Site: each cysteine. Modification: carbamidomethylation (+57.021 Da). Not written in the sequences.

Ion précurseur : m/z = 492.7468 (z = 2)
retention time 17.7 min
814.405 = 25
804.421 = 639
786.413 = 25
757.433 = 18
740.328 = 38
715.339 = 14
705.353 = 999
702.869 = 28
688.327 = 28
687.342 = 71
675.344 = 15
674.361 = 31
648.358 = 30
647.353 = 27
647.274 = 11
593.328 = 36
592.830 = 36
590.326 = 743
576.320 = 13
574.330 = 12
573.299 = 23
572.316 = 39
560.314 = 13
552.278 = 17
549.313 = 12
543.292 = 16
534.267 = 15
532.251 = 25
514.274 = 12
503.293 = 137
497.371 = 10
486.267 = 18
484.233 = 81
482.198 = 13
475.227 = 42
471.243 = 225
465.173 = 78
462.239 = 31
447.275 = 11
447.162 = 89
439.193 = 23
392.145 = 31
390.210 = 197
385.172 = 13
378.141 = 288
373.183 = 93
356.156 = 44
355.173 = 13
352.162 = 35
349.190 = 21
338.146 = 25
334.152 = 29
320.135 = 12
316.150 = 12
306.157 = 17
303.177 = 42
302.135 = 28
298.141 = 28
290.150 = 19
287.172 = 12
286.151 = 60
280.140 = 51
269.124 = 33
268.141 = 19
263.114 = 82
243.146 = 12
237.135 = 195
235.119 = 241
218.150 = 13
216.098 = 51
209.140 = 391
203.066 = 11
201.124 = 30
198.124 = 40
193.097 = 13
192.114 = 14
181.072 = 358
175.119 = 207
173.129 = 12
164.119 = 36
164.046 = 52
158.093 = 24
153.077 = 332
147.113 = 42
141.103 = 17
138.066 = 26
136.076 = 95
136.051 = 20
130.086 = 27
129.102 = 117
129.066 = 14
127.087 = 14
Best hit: [Carbamyl]-HVDSLSQR
Estimated confidence: 0.99
Alternatives: none
Molecular formula: C39H65N15O15
Mass error: +0.6 ppm
Explained intensity: 59%
Bonds covered: 7 of 7
Protein: Septin-9 (SEPTIN9, Q9UHD8)
Residues: 77-84
Order not fixed by the main ion series: none
Peaks accounted for: y6 = 705.353 | y5 = 590.326 | y7 = 804.421 | b1 = 181.072 | a1 = 153.077 | y1 = 175.119 | y3 = 390.210 | y4 = 503.293 | y3-NH3 = 373.183 | parent-NH3^2 = 484.233 | y6-H2O = 687.342 | y2-NH3 = 286.151 | internal-SQ = 216.098 | b2 = 280.140 | y2 = 303.177 | y5-H2O = 572.316 | internal-SL = 201.124 | internal-DSL-H2O = 298.141 | internal-VDS = 302.135 | y6-NH3 = 688.327 | y7-H2O = 786.413 | y1-NH3 = 158.093 | y5-NH3 = 573.299 | y4-NH3 = 486.267 | b4 = 482.198 | y4-H2O^2 = 243.146 | internal-DSL = 316.150 | internal-SL-CO = 173.129 | internal-DS = 203.066

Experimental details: The sample was prepared from Homo sapiens. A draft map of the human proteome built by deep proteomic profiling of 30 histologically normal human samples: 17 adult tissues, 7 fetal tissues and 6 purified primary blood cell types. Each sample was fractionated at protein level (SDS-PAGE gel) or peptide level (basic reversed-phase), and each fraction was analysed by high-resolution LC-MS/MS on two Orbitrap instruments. The protease here was trypsin. Fragmentation technique: HCD.